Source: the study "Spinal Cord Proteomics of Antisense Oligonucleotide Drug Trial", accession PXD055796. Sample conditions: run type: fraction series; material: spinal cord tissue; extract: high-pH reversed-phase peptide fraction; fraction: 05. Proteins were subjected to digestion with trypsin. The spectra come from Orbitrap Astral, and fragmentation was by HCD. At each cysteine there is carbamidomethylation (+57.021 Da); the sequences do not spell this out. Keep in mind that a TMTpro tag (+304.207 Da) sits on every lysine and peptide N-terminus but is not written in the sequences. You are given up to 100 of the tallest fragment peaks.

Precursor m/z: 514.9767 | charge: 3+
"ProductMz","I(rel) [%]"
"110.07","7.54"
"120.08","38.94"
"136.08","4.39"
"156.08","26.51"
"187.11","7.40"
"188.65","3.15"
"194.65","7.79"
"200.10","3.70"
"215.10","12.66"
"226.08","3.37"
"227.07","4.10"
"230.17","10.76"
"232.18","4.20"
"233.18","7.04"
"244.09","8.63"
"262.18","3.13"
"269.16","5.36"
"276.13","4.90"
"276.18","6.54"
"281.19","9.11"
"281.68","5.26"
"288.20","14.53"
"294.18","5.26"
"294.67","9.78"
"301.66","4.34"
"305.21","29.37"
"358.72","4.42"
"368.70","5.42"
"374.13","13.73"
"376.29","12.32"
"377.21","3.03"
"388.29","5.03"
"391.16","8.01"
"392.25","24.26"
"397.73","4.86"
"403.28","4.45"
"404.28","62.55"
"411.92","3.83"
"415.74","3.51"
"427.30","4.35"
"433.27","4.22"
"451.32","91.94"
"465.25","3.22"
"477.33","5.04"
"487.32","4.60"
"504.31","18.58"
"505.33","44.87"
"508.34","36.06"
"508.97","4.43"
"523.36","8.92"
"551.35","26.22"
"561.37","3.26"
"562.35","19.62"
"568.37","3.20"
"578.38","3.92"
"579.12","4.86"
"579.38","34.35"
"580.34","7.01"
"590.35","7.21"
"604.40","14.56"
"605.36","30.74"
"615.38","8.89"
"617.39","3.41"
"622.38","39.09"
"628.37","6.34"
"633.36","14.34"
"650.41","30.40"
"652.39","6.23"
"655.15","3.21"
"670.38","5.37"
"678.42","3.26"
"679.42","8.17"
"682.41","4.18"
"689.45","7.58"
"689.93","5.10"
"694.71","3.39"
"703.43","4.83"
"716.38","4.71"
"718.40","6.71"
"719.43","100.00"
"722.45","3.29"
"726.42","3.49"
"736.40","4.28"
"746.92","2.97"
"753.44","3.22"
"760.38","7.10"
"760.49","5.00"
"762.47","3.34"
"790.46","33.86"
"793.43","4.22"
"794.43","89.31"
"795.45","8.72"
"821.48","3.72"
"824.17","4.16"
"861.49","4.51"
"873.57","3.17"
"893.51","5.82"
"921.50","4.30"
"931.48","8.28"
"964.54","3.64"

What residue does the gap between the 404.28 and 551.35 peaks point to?
The residue matching the gap of 147.07 is phenylalanine (F), residue mass 147.07.

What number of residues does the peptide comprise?
8 amino acid residues.

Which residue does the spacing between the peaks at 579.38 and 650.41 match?
A difference of 71.03 is observed; it matches alanine (A), residue mass 71.04.

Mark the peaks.
451.32 = y1 +K; 579.38 = y2 +Q; 650.41 = y3 +A; 404.28 = b1 +V; 551.35 = b2 +F; 794.43 = b4 +QD; 893.51 = b5 +V; 964.54 = b6 +A; 561.37 = y2-H2O; 562.35 = y2-NH3; 281.68 = y2-NH3++; 376.29 = a1; 523.36 = a2; 508.97 = parent-H2O+++; 391.16 = int FQD; 120.08 = immonium F; 305.21 = tag ion

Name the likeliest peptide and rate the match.
VFQDVAQK
Estimated confidence: confident
Close rivals: none found

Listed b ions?
b1, b2, b4, b5 and b6.

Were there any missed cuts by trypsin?
None were missed.